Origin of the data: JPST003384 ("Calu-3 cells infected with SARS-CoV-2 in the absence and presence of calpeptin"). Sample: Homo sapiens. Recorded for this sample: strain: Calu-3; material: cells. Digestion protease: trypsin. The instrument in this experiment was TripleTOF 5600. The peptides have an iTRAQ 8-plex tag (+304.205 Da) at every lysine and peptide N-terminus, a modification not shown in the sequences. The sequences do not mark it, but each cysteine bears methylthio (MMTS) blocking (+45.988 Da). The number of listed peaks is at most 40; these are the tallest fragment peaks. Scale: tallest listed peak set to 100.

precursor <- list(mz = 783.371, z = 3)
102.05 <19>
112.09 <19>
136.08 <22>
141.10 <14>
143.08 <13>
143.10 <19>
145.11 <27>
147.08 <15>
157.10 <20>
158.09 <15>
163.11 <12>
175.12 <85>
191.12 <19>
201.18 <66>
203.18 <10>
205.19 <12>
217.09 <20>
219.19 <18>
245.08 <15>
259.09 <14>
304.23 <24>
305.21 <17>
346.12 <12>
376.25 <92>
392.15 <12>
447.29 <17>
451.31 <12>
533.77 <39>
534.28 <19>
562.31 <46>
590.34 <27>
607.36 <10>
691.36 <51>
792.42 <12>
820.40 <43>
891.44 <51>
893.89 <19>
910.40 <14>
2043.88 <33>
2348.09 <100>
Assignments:
  175.12 y1 +R
  607.36 y4 +YIR
  533.77 y8++
  893.89 y14++
  376.25 b1 +A
  447.29 b2 +A
  562.31 b3 +D
  691.36 b4 +E
  820.40 b5 +E
  891.44 b6 +A
  590.34 y4-NH3
  2348.09 parent
  245.08 internal-DE
  392.15 internal-FED
  102.05 imm E
  112.09 imm R-NH3
  136.08 imm Y
Candidate sequences: {"AADEEAFEDNSEEYIRR": "99%"}
Mods: only the fixed ones
Elemental formula: C92[13C]7H150N27[15N]O38
Share of listed intensity explained: 60%
Bonds covered: 9 of 16
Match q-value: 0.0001
From protein: Exportin-2 (CSE1L, P55060)
Residues: 356-372
Measured neutral mass: 2347.091 Da
Order taken from the database: F7-D9, N10-E13, Y14-R16